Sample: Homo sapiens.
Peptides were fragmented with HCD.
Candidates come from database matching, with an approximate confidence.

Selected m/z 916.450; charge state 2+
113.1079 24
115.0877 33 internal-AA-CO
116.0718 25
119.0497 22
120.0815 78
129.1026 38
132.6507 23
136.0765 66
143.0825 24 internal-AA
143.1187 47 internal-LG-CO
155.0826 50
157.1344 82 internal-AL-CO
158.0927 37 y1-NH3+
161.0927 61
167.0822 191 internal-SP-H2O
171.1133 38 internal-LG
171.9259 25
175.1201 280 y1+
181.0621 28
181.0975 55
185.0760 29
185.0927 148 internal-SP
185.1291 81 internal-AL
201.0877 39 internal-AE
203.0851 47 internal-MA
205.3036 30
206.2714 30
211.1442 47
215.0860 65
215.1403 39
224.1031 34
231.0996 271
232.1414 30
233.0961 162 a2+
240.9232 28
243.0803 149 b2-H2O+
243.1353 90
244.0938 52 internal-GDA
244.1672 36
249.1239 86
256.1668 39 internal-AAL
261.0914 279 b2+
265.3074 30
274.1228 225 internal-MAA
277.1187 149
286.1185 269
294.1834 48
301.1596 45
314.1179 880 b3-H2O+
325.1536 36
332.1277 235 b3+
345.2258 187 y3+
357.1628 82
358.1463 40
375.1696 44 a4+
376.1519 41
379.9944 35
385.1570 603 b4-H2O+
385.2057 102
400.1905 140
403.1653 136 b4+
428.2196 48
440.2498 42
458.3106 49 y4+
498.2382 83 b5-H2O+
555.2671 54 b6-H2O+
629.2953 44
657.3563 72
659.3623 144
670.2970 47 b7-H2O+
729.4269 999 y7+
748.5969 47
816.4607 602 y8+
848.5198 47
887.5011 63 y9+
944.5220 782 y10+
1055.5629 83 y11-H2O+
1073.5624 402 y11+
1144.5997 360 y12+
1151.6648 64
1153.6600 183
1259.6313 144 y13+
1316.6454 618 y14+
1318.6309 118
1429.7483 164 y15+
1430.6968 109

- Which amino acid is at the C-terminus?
  Arginine, R.

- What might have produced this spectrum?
    EMAALGDAEGASPSSLGLR - 99%

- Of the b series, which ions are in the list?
  b2, b3 and b4.